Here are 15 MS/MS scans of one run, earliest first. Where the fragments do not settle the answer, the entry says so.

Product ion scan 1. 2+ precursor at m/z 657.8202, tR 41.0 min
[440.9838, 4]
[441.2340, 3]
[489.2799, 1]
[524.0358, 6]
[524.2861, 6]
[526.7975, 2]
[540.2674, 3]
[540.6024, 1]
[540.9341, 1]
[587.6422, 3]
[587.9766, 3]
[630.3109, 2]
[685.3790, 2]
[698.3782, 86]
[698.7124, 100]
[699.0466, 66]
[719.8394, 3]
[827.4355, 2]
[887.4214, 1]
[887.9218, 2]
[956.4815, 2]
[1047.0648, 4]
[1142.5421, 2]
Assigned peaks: 489.2799 [y4], 827.4355 [y8], 956.4815 [y9], 1142.5421 [y11]
Rank 1: ATDAEAD(-h2o)VASLNR (30%); else anything else (70%)
Observed mass: 1313.626 Da

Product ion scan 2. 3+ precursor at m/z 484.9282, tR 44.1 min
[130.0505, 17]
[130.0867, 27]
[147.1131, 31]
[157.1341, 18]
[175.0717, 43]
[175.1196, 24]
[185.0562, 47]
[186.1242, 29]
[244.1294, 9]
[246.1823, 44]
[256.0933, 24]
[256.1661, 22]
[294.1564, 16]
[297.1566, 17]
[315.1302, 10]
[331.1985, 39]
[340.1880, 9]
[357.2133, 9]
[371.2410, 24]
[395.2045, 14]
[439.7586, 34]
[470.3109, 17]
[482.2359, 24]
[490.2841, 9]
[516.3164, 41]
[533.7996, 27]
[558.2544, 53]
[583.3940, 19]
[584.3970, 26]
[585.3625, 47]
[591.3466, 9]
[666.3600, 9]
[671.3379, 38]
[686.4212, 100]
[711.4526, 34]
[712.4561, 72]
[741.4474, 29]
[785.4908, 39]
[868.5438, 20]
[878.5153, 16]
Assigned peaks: 147.1131 [y1], 246.1823 [y2], 585.3625 [y5], 741.4474 [y6], 878.5153 [y7], 439.7586 [y7++], 490.2841 [y8++], 533.7996 [y9++], 130.0867 [y1-NH3], 357.2133 [y3-H2O], 185.0562 [b2-H2O], 256.0933 [b3-H2O], 175.0717 [a2], 340.1880 [internal PIE], 395.2045 [internal THK(fo)], 482.2359 [internal STHK(fo)]
Rank 1: DSALSTHK(fo)PIEVK (90%)
Theoretical neutral mass: 1451.7620 Da
Backbone bonds with an ion: 7 of 12
Observed mass: 1451.763 Da
Order not shown by the fragments: D1-L4, P9-E11

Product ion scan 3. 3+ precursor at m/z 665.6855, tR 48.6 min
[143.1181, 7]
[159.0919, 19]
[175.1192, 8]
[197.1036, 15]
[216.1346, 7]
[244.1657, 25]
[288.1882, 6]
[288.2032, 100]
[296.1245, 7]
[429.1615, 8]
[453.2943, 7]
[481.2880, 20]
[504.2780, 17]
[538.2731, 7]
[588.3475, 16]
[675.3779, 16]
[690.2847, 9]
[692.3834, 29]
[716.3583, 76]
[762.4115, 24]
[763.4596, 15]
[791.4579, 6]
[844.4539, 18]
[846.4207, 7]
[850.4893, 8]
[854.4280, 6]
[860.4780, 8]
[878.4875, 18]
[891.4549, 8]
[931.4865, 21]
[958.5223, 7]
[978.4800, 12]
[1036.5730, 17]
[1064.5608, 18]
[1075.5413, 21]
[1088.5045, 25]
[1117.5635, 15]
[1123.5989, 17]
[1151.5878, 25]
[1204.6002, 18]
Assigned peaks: nothing assigned
Rank 1: not identified
Observed mass: 1994.035 Da

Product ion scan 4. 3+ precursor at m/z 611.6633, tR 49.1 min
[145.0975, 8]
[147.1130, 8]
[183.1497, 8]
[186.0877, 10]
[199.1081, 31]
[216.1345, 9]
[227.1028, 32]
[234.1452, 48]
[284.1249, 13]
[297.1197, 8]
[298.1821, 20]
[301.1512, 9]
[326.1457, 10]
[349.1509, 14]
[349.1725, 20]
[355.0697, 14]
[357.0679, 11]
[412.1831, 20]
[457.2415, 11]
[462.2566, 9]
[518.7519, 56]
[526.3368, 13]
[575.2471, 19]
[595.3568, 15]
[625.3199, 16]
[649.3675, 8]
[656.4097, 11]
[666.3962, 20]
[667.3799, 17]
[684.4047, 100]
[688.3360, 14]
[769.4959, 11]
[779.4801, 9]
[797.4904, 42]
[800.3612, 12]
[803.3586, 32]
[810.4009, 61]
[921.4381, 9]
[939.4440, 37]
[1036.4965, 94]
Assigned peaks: 147.1130 [y1], 234.1452 [y2], 349.1725 [y3], 462.2566 [y4], 625.3199 [y5], 810.4009 [y7], 939.4440 [y8], 1036.4965 [y9], 518.7519 [y9++], 526.3368 [b5], 684.4047 [b7], 797.4904 [b8], 216.1345 [y2-H2O], 921.4381 [y8-H2O], 595.3568 [b6-H2O], 298.1821 [b6-H2O++], 666.3962 [b7-H2O], 667.3799 [b7-NH3], 779.4801 [b8-H2O], 656.4097 [a7], 769.4959 [a8], 186.0877 [internal NA], 199.1081 [internal PE-CO], 227.1028 [internal PE], 284.1249 [internal PEG], 349.1509 [internal GQY], 412.1831 [internal PEGQ], 575.2471 [internal PEGQY], 688.3360 [internal PEGQYI]
Rank 1: KVLNASAIPEGQYIDSK (99%)
Theoretical neutral mass: 1831.9680 Da
Backbone bonds with an ion: 10 of 16
Taxon: Mus musculus
Observed mass: 1831.968 Da
Peptide ends: one end was not made by the enzyme
Order not shown by the fragments: K1-A5, S6-A7, G11-Q12

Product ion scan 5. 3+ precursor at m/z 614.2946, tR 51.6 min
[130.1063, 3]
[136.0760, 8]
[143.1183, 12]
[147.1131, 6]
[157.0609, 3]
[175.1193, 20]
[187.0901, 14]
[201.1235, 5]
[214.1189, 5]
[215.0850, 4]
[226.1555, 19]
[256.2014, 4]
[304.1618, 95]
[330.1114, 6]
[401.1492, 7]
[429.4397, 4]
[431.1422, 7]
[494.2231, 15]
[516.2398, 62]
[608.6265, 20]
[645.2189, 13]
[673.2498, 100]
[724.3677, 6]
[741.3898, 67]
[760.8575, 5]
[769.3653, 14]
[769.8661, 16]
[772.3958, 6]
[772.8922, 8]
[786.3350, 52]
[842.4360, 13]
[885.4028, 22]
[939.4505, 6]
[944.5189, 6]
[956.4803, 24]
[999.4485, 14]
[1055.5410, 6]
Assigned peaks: 175.1193 [y1], 304.1618 [y2], 516.2398 [y4], 741.3898 [y6], 842.4360 [y7], 956.4803 [y8], 1055.5410 [y9], 673.2498 [b6], 786.3350 [b7], 885.4028 [b8], 999.4485 [b9], 769.3653 [b14++], 724.3677 [y6-NH3], 939.4505 [y8-NH3], 494.2231 [b5-CH4SO], 760.8575 [b14-NH3++], 608.6265 [parent-NH3+++], 214.1189 [internal VN], 226.1555 [internal PK], 769.8661 [b14++ isotope]
Rank 1: M(ox)LD(-h2o)AEDIVNTPKPDER (35%); else M(ox)LDAED(-h2o)IVNTPKPDER (35%); else M(ox)LDAE(-h2o)DIVNTPKPDER (10%)
The doubt is over which residue is modified.
Taxon: Mus musculus
Observed mass: 1839.862 Da

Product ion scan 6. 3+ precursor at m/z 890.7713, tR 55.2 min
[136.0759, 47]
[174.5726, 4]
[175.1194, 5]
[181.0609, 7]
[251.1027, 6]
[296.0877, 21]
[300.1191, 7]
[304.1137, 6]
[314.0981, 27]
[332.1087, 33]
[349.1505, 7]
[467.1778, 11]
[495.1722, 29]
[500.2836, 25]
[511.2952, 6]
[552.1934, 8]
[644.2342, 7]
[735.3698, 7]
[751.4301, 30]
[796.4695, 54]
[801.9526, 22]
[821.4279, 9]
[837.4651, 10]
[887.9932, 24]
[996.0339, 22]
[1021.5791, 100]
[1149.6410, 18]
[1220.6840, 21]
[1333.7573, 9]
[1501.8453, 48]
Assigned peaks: 175.1194 [y1], 500.2836 [y4], 796.4695 [y7], 1021.5791 [y9], 511.2952 [y9++], 1149.6410 [y10], 1220.6840 [y11], 1333.7573 [y12], 1501.8453 [y14], 751.4301 [y14++], 801.9526 [y15++], 837.4651 [y16++], 887.9932 [y17++], 996.0339 [y19++], 332.1087 [b3], 495.1722 [b4], 552.1934 [b5], 314.0981 [b3-H2O], 304.1137 [a3], 467.1778 [a4], 349.1505 [internal YGQ], 136.0759 [Imm-Y]
Rank 1: (fo)-TSDYGQSETATPALAQPQPAKPVER (90%)
Theoretical neutral mass: 2669.2933 Da
Backbone bonds with an ion: 15 of 24
Observed mass: 2669.292 Da
Order not shown by the fragments: T1-D3, S7-E8, P12-A13, P17-Q18, P19-K21, P22-E24

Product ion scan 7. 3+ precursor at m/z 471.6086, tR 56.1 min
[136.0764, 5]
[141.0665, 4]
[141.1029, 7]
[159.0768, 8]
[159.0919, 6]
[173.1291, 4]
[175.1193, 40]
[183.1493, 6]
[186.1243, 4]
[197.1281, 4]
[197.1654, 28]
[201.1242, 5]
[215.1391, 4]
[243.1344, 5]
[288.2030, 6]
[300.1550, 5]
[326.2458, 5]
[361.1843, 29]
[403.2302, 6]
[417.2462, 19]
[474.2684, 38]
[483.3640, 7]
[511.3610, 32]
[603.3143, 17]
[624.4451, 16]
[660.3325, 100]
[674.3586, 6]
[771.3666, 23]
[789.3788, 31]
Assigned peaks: 175.1193 [y1], 361.1843 [y2], 474.2684 [y3], 603.3143 [y4], 326.2458 [b3], 300.1550 [internal LDA]
Rank 1: VILDAVAKELE(cam)R (35%); else anything else (65%)
Observed mass: 1411.804 Da

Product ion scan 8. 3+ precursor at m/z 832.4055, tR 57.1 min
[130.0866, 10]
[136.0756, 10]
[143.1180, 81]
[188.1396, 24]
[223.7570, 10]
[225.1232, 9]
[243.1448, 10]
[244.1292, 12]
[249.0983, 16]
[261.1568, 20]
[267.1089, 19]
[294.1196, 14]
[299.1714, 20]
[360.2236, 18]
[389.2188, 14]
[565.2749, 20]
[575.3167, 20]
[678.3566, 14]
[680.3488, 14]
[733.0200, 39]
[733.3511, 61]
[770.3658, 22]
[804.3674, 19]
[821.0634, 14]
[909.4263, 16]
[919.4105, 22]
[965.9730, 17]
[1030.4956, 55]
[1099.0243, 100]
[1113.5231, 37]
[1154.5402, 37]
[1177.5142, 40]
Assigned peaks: 261.1568 [y2], 360.2236 [y3], 575.3167 [y5], 680.3488 [y12++], 909.4263 [y16++], 965.9730 [y17++], 1030.4956 [y18++], 1099.0243 [y19++], 733.0200 [y19+++], 299.1714 [b2], 565.2749 [b4], 678.3566 [b5], 804.3674 [b13++], 130.0866 [y1-NH3], 243.1448 [y2-H2O], 244.1292 [y2-NH3], 1154.5402 [y20-NH3++], 919.4105 [b7-NH3], 143.1180 [a1], 249.0983 [internal HE-H2O], 267.1089 [internal HE], 733.3511 [y19+++ isotope]
Rank 1: (cam)-IQHELEEAEERADIAESQVNK (20%); else (cam)-LQHELEEAEERADIAESQVNK (20%); else anything else (60%)
I/L variants: identical fragment masses.
Observed mass: 2494.195 Da

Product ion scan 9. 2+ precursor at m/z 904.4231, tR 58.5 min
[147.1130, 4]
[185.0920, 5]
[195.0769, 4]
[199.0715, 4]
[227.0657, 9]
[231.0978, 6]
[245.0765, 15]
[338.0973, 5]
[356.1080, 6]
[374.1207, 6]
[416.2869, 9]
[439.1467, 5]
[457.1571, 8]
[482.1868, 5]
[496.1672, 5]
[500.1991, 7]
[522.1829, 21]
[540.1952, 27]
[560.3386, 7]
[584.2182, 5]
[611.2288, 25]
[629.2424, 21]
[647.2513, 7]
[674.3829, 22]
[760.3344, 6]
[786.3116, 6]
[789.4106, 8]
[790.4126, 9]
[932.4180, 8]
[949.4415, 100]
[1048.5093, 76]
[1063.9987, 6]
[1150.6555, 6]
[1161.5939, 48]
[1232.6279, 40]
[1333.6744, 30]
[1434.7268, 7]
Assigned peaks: 147.1130 [y1], 416.2869 [y4], 560.3386 [y6], 674.3829 [y7], 789.4106 [y8], 949.4415 [y9], 1048.5093 [y10], 1161.5939 [y11], 1232.6279 [y12], 1333.6744 [y13], 1434.7268 [y14], 245.0765 [b2], 374.1207 [b3], 647.2513 [b6], 760.3344 [b7], 932.4180 [y9-NH3], 227.0657 [b2-H2O], 356.1080 [b3-H2O], 457.1571 [b4-H2O], 629.2424 [b6-H2O], 231.0978 [internal ET]
Rank 1: EDETTALVC(cam)DNGSGLVK (99%)
Theoretical neutral mass: 1806.8306 Da
Backbone bonds with an ion: 12 of 16
Taxon: Mus musculus
Observed mass: 1806.832 Da
Peptide ends: one end was not made by the enzyme
Order not shown by the fragments: E1-D2, G12-S13, G14-V16

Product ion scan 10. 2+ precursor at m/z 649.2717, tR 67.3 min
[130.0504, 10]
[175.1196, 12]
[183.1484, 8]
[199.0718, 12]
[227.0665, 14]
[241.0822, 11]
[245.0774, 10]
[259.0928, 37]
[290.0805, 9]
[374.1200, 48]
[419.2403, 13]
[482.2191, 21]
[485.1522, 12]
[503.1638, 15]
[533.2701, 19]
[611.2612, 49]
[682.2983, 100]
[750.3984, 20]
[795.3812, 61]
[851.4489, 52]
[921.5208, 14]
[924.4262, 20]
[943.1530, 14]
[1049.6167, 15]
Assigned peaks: 175.1196 [y1], 482.2191 [y3], 611.2612 [y4], 682.2983 [y5], 795.3812 [y6], 924.4262 [y7], 245.0774 [b2], 374.1200 [b3], 503.1638 [b4], 227.0665 [b2-H2O], 485.1522 [b4-H2O], 241.0822 [internal EE-H2O], 259.0928 [internal EE], 290.0805 [internal EC(cam)]
Rank 1: (fo)-SEEELAEC(cam)FR (90%)
Theoretical neutral mass: 1296.5292 Da
Backbone bonds with an ion: 7 of 9
Taxon: Mus musculus
Observed mass: 1296.529 Da
Order not shown by the fragments: S1-E2, C8-F9

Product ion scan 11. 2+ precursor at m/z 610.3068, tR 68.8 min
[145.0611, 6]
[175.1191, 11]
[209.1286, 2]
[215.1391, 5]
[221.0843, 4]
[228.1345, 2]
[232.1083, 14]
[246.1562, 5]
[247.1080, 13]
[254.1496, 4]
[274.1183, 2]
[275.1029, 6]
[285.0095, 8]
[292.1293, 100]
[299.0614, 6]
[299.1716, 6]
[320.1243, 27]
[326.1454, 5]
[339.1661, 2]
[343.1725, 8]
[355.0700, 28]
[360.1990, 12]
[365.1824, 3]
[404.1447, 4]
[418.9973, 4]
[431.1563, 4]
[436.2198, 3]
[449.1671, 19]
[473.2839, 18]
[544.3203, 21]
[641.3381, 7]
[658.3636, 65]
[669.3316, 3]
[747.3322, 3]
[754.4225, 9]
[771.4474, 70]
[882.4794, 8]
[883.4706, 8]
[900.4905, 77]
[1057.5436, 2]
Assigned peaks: 175.1191 [y1], 246.1562 [y2], 360.1990 [y3], 473.2839 [y4], 544.3203 [y5], 658.3636 [y6], 771.4474 [y7], 900.4905 [y8], 320.1243 [b2], 449.1671 [b3], 747.3322 [b6], 343.1725 [y3-NH3], 641.3381 [y6-NH3], 754.4225 [y7-NH3], 882.4794 [y8-H2O], 883.4706 [y8-NH3], 431.1563 [b3-H2O], 145.0611 [a1], 292.1293 [a2], 228.1345 [internal LN], 299.1716 [internal LNA]
Rank 1: (cam)-DFELNALNAR (55%); else D(cam)FELNALNAR (10%); else anything else (35%)
The doubt is over which residue is modified.
Observed mass: 1218.599 Da

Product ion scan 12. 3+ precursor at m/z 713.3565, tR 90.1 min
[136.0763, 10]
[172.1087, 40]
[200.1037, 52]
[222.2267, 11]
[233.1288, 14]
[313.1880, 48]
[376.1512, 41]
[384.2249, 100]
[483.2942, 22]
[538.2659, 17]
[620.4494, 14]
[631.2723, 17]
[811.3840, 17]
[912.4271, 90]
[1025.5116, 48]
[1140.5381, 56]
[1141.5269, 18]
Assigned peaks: 538.2659 [y4], 811.3840 [y6], 912.4271 [y7], 1025.5116 [y8], 1140.5381 [y9], 200.1037 [b2], 313.1880 [b3], 384.2249 [b4], 483.2942 [b5], 172.1087 [a2], 376.1512 [internal PYD], 631.2723 [internal PSAPYD], 136.0763 [Imm-Y]
Rank 1: (cam)-AAIAVPSAPYDITC(cam)LESFR (75%); else anything else (25%)
Observed mass: 2137.048 Da

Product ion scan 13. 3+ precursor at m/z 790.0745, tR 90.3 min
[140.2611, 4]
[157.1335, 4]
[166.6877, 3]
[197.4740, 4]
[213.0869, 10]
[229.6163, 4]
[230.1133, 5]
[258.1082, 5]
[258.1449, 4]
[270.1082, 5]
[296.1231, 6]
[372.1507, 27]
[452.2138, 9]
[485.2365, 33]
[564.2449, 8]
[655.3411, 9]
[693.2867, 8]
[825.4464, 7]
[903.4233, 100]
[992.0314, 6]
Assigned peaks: 564.2449 [y4], 693.2867 [y5], 903.4233 [y7], 452.2138 [y7++], 258.1082 [b2], 372.1507 [b3], 485.2365 [b4], 655.3411 [b6], 825.4464 [b8], 258.1449 [y2-H2O], 230.1133 [a2], 213.0869 [internal PD]
Rank 1: (cam)-AENIIGLGLPDTTIPIEC(cam)QEK (40%); else anything else (60%)
Observed mass: 2367.202 Da

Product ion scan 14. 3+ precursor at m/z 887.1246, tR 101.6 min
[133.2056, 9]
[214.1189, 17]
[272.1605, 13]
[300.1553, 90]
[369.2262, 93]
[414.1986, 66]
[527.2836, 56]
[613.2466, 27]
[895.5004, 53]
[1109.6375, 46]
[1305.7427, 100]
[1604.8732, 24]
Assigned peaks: 369.2262 [y3], 895.5004 [y8], 1109.6375 [y10], 1305.7427 [y12], 1604.8732 [y15], 300.1553 [b3], 414.1986 [b4], 527.2836 [b5], 272.1605 [a3], 214.1189 [internal VN], 613.2466 [internal PSEPSD]
Rank 1: (fo)-TAVNISQPSEPSDPVTILAENVPPR (40%); else anything else (60%)
Observed mass: 2658.352 Da

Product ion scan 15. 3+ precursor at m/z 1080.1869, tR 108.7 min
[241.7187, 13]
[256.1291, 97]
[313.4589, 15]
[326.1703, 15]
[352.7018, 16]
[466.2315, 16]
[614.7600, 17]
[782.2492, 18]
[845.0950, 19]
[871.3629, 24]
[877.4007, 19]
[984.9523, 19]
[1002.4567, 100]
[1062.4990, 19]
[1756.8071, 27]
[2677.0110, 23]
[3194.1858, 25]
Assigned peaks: nothing assigned
Rank 1: unidentified
Observed mass: 3237.539 Da

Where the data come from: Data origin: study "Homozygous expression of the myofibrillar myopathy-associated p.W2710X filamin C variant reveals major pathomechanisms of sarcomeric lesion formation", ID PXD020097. Species sampled: Mus musculus. Laser microdissection of type I and II soleus fiber sarcoplasm; formic acid lysis, reduction/alkylation, tryptic digestion; ~200 ng peptides on UltiMate 3000 nano LC coupled to Q Exactive, label-free DDA; Mascot search, spectral counting. Sample conditions: material: soleus muscle fiber sarcoplasm, laser-microdissected; extract: tryptic digest. Digested with trypsin. Measured on Q Exactive.